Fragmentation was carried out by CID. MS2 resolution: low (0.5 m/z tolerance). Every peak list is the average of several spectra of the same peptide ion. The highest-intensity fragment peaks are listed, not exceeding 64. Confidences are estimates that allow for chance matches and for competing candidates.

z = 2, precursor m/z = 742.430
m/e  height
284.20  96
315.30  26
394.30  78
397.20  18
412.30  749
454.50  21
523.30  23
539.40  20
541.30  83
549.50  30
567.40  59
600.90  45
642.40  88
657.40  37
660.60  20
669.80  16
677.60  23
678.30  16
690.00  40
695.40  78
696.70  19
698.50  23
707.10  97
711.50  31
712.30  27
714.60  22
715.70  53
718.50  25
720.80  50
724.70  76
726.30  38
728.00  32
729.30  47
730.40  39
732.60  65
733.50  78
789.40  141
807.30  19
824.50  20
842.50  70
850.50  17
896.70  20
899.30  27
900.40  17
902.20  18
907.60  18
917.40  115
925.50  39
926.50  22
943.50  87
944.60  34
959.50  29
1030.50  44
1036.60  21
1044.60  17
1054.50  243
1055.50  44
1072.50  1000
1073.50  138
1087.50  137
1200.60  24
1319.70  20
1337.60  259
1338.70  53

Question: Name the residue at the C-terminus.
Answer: K = lysine.

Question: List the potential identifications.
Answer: {"GLLLGLQFTEPPAK": "99%"}

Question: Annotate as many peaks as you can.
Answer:
mz,ion
284.20,b3
315.30,y3
394.30,y4-H2O
412.30,y4
523.30,y5-H2O
539.40,a6
541.30,y5
549.50,b6-H2O
567.40,b6
600.90,y11^2
642.40,y6
657.40,y12^2
695.40,b7
733.50,precursor-H2O^2
789.40,y7
824.50,b8-H2O
842.50,b8
917.40,y8
925.50,b9-H2O
943.50,b9
944.60,b9 M+1
1030.50,y9
1054.50,b10-H2O
1072.50,b10
1073.50,b10 M+1
1087.50,y10
1200.60,y11
1319.70,b13-H2O
1337.60,b13
1338.70,b13 M+1